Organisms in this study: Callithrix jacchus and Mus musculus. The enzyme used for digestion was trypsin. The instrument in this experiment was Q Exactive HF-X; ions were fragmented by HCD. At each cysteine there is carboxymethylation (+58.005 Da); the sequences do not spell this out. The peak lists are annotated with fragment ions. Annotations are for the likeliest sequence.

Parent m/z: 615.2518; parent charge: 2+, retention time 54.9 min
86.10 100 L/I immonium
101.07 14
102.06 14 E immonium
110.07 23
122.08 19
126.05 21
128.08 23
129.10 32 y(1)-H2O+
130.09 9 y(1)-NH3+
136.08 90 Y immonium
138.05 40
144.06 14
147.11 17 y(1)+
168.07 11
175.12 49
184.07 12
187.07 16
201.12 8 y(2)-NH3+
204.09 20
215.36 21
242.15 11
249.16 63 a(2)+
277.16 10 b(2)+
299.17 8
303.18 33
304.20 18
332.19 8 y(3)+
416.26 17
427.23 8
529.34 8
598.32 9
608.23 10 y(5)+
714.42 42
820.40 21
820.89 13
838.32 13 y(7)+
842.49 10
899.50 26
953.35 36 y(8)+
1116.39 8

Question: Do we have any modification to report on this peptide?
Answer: No, none to report.

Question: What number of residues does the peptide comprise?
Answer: A total of 10 residues.

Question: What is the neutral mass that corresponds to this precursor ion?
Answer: 1228.489 Da, from (m/z − 1.00728) × 2.

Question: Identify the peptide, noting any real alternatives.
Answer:
  LYDTECDNAK (99%)

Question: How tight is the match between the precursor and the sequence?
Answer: Calculated m/z: 615.2532; error: -2.2 ppm.

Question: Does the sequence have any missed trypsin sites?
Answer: Zero.